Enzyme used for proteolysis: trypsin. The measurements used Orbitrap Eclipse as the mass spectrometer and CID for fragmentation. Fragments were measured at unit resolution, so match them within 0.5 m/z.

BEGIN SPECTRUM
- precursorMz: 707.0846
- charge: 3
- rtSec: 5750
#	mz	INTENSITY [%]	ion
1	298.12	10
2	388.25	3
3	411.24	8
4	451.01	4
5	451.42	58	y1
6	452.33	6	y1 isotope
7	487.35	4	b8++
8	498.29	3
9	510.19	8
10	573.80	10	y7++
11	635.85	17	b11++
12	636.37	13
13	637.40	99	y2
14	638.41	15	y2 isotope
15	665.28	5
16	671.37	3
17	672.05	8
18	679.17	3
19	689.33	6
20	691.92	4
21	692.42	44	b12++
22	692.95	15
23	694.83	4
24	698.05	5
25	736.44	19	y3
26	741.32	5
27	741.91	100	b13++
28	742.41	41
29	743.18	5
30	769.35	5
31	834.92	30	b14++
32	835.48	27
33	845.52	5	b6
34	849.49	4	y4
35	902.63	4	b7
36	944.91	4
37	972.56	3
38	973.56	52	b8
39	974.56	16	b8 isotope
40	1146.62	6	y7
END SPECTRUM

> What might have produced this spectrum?
[TMTpro]-AVADALGAPAELVWK[TMTpro] (prob. 0.99)

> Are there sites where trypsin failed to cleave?
Count: 0.

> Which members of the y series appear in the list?
y1, y2, y3, y4 and y7.